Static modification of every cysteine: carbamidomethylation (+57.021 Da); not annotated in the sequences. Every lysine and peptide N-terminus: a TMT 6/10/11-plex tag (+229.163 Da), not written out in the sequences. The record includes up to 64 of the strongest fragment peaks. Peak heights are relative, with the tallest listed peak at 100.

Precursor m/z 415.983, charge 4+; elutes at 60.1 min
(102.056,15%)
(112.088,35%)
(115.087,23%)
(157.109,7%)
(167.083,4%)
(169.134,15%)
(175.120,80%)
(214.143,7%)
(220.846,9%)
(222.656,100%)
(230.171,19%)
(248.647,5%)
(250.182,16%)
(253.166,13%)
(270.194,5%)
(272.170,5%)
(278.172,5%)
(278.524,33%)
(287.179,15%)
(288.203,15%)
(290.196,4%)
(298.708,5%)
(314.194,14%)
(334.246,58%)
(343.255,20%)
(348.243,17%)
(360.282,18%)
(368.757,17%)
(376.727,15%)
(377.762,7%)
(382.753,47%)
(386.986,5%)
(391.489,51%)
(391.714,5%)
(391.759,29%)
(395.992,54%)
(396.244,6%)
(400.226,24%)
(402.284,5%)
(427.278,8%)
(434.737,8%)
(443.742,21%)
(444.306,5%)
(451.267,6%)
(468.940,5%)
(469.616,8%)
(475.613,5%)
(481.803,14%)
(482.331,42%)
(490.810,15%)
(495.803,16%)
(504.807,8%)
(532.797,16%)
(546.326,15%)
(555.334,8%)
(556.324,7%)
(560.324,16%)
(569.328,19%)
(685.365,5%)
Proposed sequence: LRPVS[+79.9663]PEEIRR
Match probability: 0.99
PTMs: phosphorylation on S5 | Molecular formula: C66[13C]4H123N21[15N]O22P | Explained intensity: 58% | Backbone bonds with an ion: 8 of 10 | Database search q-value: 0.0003 | Organism: Mus musculus | Measured neutral mass: 1659.903 Da
Fragment annotation: 222.656 = y3++ | 175.120 = y1 | 391.489 = prec-H3PO4++++ | 382.753 = b5-H3PO4++ | 482.331 = b2-NH3 | 112.088 = imm R-NH3 | 400.226 = y6++ | 343.255 = b1 | 230.171 = intact tag | 348.243 = b4++ | 495.803 = b7-H3PO4++ | 532.797 = y9-H3PO4++ | 560.324 = b8-H3PO4++ | 250.182 = b2++ | 287.179 = y4++ | 102.056 = imm E | 314.194 = y2-NH3 | 555.334 = y4-H2O | 434.737 = y7-H3PO4++ | 427.278 = y3-NH3 | 556.324 = y4-NH3 | 214.143 = y3-NH3++ | 157.109 = y1-H2O | 685.365 = y5-NH3 | 298.708 = b3++ | 391.714 = y6-NH3++ | 444.306 = y3 | 270.194 = int(IR) | 278.172 = y4-H2O++ | 290.196 = b3-NH3++

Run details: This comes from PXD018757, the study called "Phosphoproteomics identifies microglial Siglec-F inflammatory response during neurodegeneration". Species: Mus musculus. Conditions of this sample: method: TMT labelled, phosphopeptide enrichment, LC-MS/MS. The sample was digested using trypsin. Method used for fragmentation: HCD.